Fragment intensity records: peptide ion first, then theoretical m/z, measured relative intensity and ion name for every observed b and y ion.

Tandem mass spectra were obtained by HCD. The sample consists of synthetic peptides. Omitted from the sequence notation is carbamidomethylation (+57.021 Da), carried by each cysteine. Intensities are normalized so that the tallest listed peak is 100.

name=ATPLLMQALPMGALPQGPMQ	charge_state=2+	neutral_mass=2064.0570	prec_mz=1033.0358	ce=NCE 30
1295.685=3 (b13)
1239.622=2 (y12)
1126.538=21 (y11)
939.533=10 (b9)
826.449=17 (b8)
770.387=10 (y7)
755.412=6 (b7)
657.302=100 (y6)
627.353=6 (b6)
560.250=5 (y5)
496.313=8 (b5)
432.191=30 (y4)
383.229=4 (b4)
375.170=15 (y3)
278.117=7 (y2)
270.145=1 (b3)
147.076=24 (y1)
END

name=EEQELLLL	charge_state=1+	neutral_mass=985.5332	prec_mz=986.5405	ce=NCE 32
742.362=51 (b6)
629.278=87 (b5)
516.194=100 (b4)
387.151=72 (b3)
259.092=30 (b2)
245.186=10 (y2)
END

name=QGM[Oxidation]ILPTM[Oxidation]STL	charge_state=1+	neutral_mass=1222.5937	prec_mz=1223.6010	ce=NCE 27
1092.506=2 (b10)
991.459=2 (b9)
904.427=3 (b8)
778.401=17 (y7)
665.317=100 (y6)
559.291=11 (b5)
467.217=2 (y4)
446.207=6 (b4)
333.123=3 (b3)
END

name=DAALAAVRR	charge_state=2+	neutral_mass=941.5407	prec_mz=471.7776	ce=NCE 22
768.436=21 (b8)
685.447=4 (y6)
572.363=13 (y5)
513.267=4 (b6)
501.326=9 (y4)
442.230=6 (b5)
430.288=5 (y3)
414.264=100 (y8^2)
378.746=8 (y7^2)
371.193=11 (b4)
258.108=21 (b3)
187.071=8 (b2)
175.119=23 (y1)
END

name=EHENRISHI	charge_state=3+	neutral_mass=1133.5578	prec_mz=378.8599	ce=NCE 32
866.411=18 (b7)
666.295=12 (b5)
503.265=12 (y8^2)
502.239=11 (b8^2)
434.735=43 (y7^2)
433.709=7 (b7^2)
396.151=7 (b3)
370.214=29 (y6^2)
356.193=27 (y3)
333.651=9 (b5^2)
269.161=34 (y2)
267.109=55 (b2)
132.102=100 (y1)
END

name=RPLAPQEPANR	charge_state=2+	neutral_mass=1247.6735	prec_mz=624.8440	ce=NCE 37
1092.580=70 (y10)
995.527=14 (y9)
960.526=13 (b9)
882.443=24 (y8)
811.406=50 (y7)
792.436=79 (b7)
663.394=19 (b6)
457.252=100 (y4)
441.725=5 (y8^2)
438.282=26 (b4)
406.206=11 (y7^2)
396.722=7 (b7^2)
367.245=9 (b3)
289.162=6 (y2)
175.119=57 (y1)
END

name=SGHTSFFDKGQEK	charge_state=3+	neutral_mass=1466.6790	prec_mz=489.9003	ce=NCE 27
998.494=4 (y8)
879.363=20 (b8)
851.426=16 (y7)
764.336=13 (b7)
704.357=44 (y6)
690.831=5 (y12^2)
662.320=24 (y11^2)
661.294=16 (b12^2)
617.268=27 (b6)
596.773=7 (b11^2)
593.791=100 (y10^2)
543.267=29 (y9^2)
499.751=16 (y8^2)
470.199=9 (b5)
461.235=87 (y4)
426.217=18 (y7^2)
383.167=15 (b4)
352.682=13 (y6^2)
295.169=24 (y5^2)
282.120=31 (b3)
276.155=5 (y2)
147.113=18 (y1)
145.061=7 (b2)
END

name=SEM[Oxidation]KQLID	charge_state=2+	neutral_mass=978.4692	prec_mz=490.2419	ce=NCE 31
733.355=100 (b6)
620.271=49 (b5)
492.212=27 (b4)
367.181=17 (b6^2)
364.117=14 (b3)
247.129=21 (y2)
217.082=26 (b2)
134.045=15 (y1)
END

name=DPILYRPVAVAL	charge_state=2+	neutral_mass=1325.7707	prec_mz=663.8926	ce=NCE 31
1195.683=19 (b11)
1124.646=59 (b10)
1114.698=14 (y10)
1025.578=82 (b9)
1001.614=61 (y9)
954.541=12 (b8)
888.530=68 (y8)
758.420=20 (b6)
725.467=16 (y7)
602.318=4 (b5)
598.345=5 (b11^2)
569.366=5 (y6)
562.827=19 (b10^2)
513.293=40 (b9^2)
477.774=8 (b8^2)
439.255=32 (b4)
379.713=7 (b6^2)
326.171=85 (b3)
302.207=5 (y3)
213.087=43 (b2)
203.139=100 (y2)
132.102=52 (y1)
END

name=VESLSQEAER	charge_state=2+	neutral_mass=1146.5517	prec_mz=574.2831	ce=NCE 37
1048.491=19 (y9)
919.448=100 (y8)
832.416=20 (y7)
719.332=72 (y6)
632.300=16 (y5)
504.241=16 (y4)
375.199=15 (y3)
316.150=16 (b3)
304.162=3 (y2)
229.118=46 (b2)
175.119=21 (y1)
END

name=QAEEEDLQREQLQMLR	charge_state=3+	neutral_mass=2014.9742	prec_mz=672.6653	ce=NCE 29
944.465=29 (y15^2)
917.487=10 (y7)
908.947=100 (y14^2)
844.425=78 (y13^2)
788.445=10 (y6)
779.904=90 (y12^2)
715.383=100 (y11^2)
660.386=15 (y5)
657.869=71 (y10^2)
601.327=39 (y9^2)
547.302=20 (y4)
537.298=29 (y8^2)
419.243=5 (y3)
329.146=5 (b3)
200.103=17 (b2)
175.119=17 (y1)
END

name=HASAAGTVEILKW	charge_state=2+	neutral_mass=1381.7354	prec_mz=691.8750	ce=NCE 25
1245.684=11 (y12)
1178.653=4 (b12)
1174.647=38 (y11)
1087.615=5 (y10)
1050.558=61 (b11)
1016.578=6 (y9)
945.540=8 (y8)
937.474=45 (b10)
888.519=1 (y7)
824.390=33 (b9)
787.471=2 (y6)
695.347=11 (b8)
688.403=5 (y5)
596.279=6 (b7)
589.830=6 (b12^2)
559.360=7 (y4)
525.783=9 (b11^2)
495.231=3 (b6)
469.241=31 (b10^2)
446.276=16 (y3)
438.210=14 (b5)
412.698=30 (b9^2)
367.172=10 (b4)
348.177=7 (b8^2)
333.192=62 (y2)
296.135=12 (b3)
248.119=3 (b6^2)
209.103=100 (b2)
205.097=8 (y1)
END